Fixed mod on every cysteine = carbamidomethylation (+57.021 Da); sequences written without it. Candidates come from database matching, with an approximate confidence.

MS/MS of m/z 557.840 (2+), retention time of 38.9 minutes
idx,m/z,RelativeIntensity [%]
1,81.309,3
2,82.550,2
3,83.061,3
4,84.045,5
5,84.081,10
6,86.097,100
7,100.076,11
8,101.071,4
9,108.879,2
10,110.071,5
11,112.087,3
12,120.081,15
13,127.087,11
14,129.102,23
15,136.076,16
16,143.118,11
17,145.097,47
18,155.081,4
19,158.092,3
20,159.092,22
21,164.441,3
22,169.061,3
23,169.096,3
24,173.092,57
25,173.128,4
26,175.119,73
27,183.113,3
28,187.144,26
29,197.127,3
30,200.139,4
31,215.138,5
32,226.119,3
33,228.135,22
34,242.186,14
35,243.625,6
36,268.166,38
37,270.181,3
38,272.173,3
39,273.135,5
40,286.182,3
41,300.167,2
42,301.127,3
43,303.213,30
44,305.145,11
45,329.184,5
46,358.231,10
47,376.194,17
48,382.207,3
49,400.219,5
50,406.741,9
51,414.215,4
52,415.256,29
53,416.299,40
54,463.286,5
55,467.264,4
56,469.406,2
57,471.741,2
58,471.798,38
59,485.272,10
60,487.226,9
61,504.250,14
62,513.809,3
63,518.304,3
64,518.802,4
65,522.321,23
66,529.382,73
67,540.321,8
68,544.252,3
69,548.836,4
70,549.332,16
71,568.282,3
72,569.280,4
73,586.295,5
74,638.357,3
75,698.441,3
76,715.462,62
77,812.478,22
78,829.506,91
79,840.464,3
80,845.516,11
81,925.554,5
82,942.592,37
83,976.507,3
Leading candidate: ATLNWLIKR (very high)
Modified residues: none
Chemical formula: C52H87N15O12
Calculated monoisotopic mass: 1113.6659 Da
Explained intensity: 76%
Cleavages seen: 8 of 8
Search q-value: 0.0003
Precursor neutral mass: 1113.665 Da
Order not shown by the fragments: none
Identified fragments: {"84.081": "imm(K-NH3)", "86.097": "imm(L/I)", "112.087": "imm(R-NH3)", "145.097": "a2", "155.081": "b2-H2O", "158.092": "y1-NH3", "159.092": "imm(W)", "173.092": "b2", "175.119": "y1", "187.144": "internal TL-CO", "197.127": "internal TL-H2O", "200.139": "internal LN-CO", "215.138": "internal TL", "228.135": "internal LN", "242.186": "internal IK", "268.166": "b3-H2O", "303.213": "y2", "329.184": "internal TLN", "358.231": "y5(2+)", "382.207": "b4-H2O", "400.219": "b4", "406.741": "y6-NH3(2+)", "414.215": "internal LNW", "415.256": "y6(2+)", "416.299": "y3", "463.286": "y7-NH3(2+)", "471.798": "y7(2+)", "513.809": "y8-NH3(2+)", "522.321": "y8(2+)", "529.382": "y4", "548.836": "prec-H2O(2+)", "549.332": "prec-NH3(2+)", "586.295": "b5", "698.441": "y5-NH3", "715.462": "y5", "829.506": "y6", "942.592": "y7"}

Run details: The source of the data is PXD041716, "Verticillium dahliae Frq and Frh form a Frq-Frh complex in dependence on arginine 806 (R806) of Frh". organism=Verticillium dahliae JR2. Recorded for this sample: strain: JR2; material: mycelium; medium: simulated xylem medium (liquid); time: 2 days. Digestion: trypsin. Data were collected with HCD fragmentation on Q Exactive HF.